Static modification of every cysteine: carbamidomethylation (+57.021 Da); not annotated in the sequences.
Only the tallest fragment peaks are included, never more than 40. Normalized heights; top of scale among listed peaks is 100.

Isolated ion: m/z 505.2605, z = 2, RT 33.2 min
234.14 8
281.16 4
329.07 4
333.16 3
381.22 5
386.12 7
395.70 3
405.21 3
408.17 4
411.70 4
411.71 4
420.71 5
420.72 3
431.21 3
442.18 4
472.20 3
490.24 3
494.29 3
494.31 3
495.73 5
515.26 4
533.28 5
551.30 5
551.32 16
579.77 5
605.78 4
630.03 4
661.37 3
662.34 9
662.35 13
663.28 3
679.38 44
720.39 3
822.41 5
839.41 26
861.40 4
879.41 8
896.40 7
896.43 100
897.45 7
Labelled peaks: y2 = 234.14, y3 = 381.22, int. GLFS = 405.21, y7-NH3^2+ = 411.70, b4-NH3 = 442.18, y5 = 551.32, y6-H2O = 661.37, y6-NH3 = 662.35, y6 = 679.38, y7 = 839.41, y8-NH3 = 879.41, y8 = 896.43
Putative IDs:
- IGCQGLFSK (prob. 99%)
Error: +0.2 ppm; Bonds covered: 6 of 8; Source protein: Translation initiation factor 5A (NEF87_004014, A0ABY6HZ57); Taxon: Candidatus Lokiarchaeum; Precursor neutral mass: 1008.506 Da; Order not shown by the fragments: G5-L6, S8-K9

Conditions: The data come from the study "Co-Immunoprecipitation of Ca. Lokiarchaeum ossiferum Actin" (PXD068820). This one is from Candidatus Lokiarchaeum ossiferum. Conditions of this sample: material: formaldehyde-crosslinked cell lysate; treatment: anti-Lokiactin antibody pull-down; extract: immunoprecipitation, on-bead digest. Protease used: trypsin. Instrument = timsTOF HT.